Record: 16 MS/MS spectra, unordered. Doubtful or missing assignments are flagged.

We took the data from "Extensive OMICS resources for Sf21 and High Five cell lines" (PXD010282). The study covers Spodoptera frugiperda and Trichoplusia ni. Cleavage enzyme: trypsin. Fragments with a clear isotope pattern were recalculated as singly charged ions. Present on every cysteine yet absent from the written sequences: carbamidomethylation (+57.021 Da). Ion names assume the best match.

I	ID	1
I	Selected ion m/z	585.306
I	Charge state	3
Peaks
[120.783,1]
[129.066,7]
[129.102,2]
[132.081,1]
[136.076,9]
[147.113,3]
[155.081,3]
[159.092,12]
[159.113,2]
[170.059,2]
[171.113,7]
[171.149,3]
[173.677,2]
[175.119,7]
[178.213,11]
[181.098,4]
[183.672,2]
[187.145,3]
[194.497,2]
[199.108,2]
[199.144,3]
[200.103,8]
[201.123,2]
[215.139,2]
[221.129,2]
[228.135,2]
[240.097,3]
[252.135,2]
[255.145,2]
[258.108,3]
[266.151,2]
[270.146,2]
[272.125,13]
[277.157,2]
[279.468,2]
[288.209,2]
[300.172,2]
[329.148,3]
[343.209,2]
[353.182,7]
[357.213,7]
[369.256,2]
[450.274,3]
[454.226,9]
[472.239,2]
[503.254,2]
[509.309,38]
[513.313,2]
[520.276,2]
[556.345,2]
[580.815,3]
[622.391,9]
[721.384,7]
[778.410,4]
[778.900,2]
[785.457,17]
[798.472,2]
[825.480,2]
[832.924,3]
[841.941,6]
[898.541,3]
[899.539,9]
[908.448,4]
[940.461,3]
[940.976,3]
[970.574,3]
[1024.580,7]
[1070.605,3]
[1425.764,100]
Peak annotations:
129.07 b2
175.12 y1
200.10 b3
240.10 internal GAE-H2O
255.15 y2-NH3
258.11 internal GAE
329.15 b4
343.21 y3
513.31 y5
832.92 y16-H2O²⁺
841.94 y16²⁺
1425.76 y13
Best candidate: AGAEPALRDVTCAVAPR
Chance of being right: 75%
Not ruled out: none of these 25%

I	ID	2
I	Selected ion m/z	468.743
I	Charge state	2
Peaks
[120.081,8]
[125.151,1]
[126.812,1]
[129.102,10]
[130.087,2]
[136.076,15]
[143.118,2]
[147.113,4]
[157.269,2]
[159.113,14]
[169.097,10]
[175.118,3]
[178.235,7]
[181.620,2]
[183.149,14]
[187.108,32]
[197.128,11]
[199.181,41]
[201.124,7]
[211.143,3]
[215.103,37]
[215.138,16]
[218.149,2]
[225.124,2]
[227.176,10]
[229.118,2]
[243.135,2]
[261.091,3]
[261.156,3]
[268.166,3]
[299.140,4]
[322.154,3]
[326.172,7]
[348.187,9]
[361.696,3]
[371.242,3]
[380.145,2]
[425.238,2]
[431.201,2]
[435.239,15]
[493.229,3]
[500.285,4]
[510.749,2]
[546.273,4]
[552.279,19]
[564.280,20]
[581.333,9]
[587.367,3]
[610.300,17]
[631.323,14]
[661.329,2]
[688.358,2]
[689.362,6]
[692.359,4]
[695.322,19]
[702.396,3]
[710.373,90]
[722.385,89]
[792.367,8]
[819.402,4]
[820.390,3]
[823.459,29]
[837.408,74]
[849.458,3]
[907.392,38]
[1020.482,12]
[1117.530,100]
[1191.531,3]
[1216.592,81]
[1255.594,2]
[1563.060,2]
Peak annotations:
120.08 Imm-F
129.10 y1-H2O
130.09 y1-NH3
147.11 y1
187.11 a2
215.10 b2
261.16 y2
348.19 y3
361.70 y7²⁺
552.28 y5
722.39 y7
819.40 y8-H2O
820.39 y8-NH3
837.41 y8
Best candidate: VDLGGFSNK
Chance of being right: 90%
Modified residues: none | Bond coverage: 6 of 8 | Organism: Trichoplusia ni

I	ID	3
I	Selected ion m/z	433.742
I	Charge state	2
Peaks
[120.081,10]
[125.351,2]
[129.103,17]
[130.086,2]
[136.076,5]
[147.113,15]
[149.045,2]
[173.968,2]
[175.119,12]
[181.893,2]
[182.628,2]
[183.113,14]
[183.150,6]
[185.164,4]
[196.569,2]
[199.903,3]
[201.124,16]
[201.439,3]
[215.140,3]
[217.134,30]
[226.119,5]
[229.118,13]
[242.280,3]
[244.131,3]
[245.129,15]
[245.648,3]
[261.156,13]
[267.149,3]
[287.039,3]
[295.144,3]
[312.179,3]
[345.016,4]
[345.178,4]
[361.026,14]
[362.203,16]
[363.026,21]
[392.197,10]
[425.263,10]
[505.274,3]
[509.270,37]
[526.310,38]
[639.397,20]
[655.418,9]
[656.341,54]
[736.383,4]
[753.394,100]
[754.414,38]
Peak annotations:
120.08 Imm-F
129.10 y1-H2O
130.09 y1-NH3
147.11 y1
183.15 a2
217.13 internal PF-CO
244.13 y2-NH3
245.13 internal PF
261.16 y2
267.15 internal FF-CO
295.14 internal FF
345.18 y3-NH3
362.20 y3
392.20 internal PFF
509.27 y4
656.34 y5
753.39 y6
Best candidate: IPFFTNK
Chance of being right: 99%
Modified residues: none | Bond coverage: 6 of 6

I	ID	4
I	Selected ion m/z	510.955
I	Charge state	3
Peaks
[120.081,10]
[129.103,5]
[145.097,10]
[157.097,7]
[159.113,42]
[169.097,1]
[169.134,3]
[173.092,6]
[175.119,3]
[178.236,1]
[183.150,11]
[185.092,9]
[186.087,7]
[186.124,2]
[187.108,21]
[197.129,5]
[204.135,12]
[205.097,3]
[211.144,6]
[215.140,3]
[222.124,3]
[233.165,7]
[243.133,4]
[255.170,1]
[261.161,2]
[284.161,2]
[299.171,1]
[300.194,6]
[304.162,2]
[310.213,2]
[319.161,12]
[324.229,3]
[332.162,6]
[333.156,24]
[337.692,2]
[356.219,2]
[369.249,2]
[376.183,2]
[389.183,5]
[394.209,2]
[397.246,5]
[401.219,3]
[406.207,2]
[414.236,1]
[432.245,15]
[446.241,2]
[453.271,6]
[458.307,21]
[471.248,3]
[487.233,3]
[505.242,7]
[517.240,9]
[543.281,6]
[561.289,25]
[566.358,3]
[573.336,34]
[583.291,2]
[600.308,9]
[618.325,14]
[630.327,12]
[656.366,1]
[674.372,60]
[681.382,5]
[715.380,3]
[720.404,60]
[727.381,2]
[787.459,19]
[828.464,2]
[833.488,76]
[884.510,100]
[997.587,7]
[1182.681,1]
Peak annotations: no assignments
Best candidate: unassigned

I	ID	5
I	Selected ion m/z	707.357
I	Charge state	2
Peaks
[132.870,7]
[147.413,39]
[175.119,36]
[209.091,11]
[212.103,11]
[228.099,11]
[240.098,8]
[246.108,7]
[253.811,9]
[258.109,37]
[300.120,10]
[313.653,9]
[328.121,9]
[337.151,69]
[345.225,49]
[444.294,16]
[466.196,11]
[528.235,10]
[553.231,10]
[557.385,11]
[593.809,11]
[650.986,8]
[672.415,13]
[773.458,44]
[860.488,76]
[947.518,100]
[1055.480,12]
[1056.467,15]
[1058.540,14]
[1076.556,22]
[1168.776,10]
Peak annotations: no assignments
Best candidate: unidentified

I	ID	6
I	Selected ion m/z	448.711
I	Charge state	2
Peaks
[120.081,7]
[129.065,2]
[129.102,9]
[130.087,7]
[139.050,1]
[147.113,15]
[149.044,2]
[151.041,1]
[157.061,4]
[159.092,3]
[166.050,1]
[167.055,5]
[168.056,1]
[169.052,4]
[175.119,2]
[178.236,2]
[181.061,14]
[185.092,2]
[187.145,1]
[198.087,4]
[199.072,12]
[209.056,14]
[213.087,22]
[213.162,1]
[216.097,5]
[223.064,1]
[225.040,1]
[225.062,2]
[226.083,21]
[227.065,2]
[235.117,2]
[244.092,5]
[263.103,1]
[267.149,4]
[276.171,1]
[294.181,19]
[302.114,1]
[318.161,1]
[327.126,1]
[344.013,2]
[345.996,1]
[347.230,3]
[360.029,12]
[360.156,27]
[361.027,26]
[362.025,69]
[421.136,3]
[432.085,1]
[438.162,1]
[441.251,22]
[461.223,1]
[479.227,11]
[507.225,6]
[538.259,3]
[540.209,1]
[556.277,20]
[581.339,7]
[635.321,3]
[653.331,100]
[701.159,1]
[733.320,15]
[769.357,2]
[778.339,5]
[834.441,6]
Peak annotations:
120.08 Imm-F
129.10 y1-H2O
130.09 y1-NH3
147.11 y1
185.09 internal PD-CO
213.09 internal PD
216.10 a2
226.08 b2-H2O
227.07 b2-NH3
244.09 b2
263.10 internal DF
276.17 y2-H2O
294.18 y2
318.16 y5-H2O²⁺
360.16 internal PDF
438.16 b4-H2O
441.25 y3
507.23 internal PDFF
556.28 y4
635.32 y5-H2O
653.33 y5
Best candidate: ENPDFFK
Chance of being right: 90%
Modified residues: none | Bond coverage: 5 of 6

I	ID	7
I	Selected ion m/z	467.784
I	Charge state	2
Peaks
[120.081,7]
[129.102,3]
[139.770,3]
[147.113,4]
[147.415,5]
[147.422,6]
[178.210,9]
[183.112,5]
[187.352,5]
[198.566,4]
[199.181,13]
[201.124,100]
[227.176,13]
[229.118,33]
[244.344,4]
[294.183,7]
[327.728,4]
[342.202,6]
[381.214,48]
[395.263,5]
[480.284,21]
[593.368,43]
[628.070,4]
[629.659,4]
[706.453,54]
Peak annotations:
120.08 Imm-F
129.10 y1-H2O
147.11 y1
199.18 internal LL-CO
201.12 a2
227.18 internal LL
229.12 b2
294.18 y2
342.20 b3
381.21 y3
480.28 y4
593.37 y5
706.45 y6
Best candidate: DLLLVSFK
Chance of being right: 90%
Modified residues: none | Bond coverage: 6 of 7 | Organism: Trichoplusia ni

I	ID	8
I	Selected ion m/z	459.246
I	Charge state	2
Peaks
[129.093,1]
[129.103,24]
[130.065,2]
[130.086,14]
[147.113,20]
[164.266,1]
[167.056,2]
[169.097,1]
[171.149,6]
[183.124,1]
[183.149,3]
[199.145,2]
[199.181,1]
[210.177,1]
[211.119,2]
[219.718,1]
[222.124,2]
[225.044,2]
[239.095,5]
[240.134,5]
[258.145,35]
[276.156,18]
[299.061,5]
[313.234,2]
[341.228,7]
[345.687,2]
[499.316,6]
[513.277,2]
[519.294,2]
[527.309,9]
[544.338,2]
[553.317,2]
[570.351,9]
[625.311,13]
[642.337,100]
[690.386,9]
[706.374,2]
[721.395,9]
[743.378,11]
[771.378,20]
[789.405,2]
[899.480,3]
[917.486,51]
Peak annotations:
129.10 y1-H2O
130.09 y1-NH3
147.11 y1
211.12 b2-NH3
258.15 y2-H2O
276.16 y2
313.23 a3
341.23 b3
499.32 a4
527.31 b4
625.31 b5-NH3
642.34 b5
743.38 y6-H2O
771.38 b6
917.49 parent
Best candidate: RALWDEK
Chance of being right: 50%
Not ruled out: none of these 50%

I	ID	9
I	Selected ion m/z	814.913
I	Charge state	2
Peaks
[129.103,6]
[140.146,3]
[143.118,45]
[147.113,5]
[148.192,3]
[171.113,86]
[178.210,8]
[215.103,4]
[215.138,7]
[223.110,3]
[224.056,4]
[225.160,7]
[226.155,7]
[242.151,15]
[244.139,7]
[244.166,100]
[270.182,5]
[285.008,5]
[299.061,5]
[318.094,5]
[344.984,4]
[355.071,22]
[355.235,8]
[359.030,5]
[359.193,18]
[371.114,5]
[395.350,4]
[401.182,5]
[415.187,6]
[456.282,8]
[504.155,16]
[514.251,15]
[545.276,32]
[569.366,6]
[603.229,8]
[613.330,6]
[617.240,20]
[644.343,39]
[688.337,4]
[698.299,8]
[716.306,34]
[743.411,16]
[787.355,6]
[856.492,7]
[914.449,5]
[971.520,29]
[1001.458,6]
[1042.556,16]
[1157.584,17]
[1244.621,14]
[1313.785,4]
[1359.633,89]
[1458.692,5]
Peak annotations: no assignments
Best candidate: no confident match

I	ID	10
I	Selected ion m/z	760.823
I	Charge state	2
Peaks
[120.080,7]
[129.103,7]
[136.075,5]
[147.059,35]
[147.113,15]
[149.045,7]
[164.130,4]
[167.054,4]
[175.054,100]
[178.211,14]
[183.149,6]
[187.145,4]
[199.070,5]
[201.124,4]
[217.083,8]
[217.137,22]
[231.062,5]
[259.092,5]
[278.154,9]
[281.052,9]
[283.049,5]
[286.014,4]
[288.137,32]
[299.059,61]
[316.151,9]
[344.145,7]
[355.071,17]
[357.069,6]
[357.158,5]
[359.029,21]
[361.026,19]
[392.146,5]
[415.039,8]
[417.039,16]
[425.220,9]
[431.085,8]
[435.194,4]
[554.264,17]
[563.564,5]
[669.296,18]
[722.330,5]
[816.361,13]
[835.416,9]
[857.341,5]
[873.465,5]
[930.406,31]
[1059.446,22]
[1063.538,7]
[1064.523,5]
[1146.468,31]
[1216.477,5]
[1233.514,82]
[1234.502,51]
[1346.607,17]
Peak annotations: no assignments
Best candidate: no peptide assigned

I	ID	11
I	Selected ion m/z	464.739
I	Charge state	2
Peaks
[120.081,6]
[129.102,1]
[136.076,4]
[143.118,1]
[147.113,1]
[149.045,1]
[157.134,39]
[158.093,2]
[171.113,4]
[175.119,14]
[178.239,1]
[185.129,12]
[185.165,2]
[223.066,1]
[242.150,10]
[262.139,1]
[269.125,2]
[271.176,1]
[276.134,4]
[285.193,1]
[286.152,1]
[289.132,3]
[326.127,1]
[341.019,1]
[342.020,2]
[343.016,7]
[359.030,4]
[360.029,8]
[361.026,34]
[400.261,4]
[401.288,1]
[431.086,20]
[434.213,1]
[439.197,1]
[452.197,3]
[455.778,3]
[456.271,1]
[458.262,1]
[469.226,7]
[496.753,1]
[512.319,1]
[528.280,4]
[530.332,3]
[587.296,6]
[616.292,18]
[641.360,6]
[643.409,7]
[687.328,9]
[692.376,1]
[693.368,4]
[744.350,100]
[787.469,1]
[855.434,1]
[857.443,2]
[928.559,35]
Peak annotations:
120.08 Imm-F
136.08 Imm-Y
143.12 internal LG-CO
157.13 a2
158.09 y1-NH3
171.11 internal LG
175.12 y1
185.13 b2
242.15 b3
276.13 internal GAF
289.13 y2-NH3
439.20 internal GAFY
452.20 y3-NH3
469.23 y3
616.29 y4
687.33 y5
744.35 y6
857.44 y7
Best candidate: ALGAFYMR
Chance of being right: 98%
Modified residues: none | Bond coverage: 6 of 7

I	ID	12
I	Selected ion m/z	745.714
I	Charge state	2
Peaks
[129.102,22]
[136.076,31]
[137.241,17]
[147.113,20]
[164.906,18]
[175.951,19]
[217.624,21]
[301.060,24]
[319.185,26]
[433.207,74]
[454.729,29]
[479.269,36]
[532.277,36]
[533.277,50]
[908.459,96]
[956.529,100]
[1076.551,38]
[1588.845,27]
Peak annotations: no assignments
Best candidate: not identified

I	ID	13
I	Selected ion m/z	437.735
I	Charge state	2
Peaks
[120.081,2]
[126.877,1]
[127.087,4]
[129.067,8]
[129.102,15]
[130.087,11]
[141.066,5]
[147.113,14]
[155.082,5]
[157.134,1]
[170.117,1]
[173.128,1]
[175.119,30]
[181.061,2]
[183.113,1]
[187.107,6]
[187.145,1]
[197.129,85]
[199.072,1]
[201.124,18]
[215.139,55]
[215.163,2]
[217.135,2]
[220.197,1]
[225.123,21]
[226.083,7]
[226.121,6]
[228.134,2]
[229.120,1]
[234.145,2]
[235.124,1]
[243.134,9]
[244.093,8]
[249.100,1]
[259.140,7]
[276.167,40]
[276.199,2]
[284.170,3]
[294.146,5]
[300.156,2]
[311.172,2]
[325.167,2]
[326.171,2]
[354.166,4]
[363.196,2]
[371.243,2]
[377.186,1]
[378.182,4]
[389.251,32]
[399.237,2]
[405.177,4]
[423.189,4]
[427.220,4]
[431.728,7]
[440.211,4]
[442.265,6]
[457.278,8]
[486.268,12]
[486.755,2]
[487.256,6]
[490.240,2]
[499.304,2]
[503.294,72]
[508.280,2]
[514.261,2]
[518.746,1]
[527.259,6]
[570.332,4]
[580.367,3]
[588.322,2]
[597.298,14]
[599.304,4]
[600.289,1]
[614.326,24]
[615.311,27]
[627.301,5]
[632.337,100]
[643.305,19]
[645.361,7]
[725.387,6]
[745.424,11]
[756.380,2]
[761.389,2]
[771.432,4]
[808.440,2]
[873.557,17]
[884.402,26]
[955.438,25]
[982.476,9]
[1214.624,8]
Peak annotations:
175.12 y1
215.14 a2
225.12 b2-H2O
226.08 internal EN-H2O
228.13 internal NL
243.13 b2
244.09 internal EN
259.14 y2-NH3
276.17 y2
354.17 b3-H2O
371.24 y3-H2O
389.25 y3
486.27 y4-NH3
503.29 y4
599.30 b5
614.33 y5-H2O
615.31 y5-NH3
632.34 y5
745.42 y6
Best candidate: ELENLTR
Chance of being right: 95%
Modified residues: none | Bond coverage: 6 of 6

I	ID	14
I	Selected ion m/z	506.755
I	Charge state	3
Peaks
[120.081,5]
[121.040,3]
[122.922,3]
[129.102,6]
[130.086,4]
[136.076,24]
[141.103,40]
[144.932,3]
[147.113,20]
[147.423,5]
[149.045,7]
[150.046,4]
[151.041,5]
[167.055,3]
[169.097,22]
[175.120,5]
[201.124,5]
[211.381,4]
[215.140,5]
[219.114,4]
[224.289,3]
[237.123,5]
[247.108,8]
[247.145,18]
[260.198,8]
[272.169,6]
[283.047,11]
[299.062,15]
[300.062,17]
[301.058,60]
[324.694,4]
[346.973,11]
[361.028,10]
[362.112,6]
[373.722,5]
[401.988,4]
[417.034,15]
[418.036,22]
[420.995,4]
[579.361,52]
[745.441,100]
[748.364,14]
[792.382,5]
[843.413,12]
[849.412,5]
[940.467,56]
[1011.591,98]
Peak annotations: no assignments
Best candidate: no confident match

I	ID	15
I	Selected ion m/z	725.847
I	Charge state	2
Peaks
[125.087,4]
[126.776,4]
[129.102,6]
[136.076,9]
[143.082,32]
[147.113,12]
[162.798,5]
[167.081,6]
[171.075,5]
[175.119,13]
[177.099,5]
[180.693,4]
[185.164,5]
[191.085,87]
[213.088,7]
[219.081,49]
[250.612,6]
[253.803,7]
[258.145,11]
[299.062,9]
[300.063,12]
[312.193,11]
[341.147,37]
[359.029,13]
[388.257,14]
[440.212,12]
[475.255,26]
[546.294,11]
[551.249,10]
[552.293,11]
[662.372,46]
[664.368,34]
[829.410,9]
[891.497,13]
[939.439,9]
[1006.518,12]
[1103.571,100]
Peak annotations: no assignments
Best candidate: unidentified

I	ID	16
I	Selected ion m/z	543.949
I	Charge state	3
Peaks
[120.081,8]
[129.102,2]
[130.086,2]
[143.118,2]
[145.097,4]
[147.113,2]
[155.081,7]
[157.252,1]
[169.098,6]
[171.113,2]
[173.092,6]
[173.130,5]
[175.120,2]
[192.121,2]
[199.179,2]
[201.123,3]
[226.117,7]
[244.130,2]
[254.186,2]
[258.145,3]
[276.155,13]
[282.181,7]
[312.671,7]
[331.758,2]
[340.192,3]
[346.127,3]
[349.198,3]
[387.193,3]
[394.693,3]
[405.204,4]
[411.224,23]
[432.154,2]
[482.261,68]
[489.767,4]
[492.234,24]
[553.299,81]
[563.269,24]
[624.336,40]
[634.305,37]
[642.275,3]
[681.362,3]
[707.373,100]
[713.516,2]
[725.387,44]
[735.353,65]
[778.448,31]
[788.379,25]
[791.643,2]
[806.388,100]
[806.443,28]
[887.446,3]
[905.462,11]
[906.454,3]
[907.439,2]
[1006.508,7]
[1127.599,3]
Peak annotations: no assignments
Best candidate: no confident match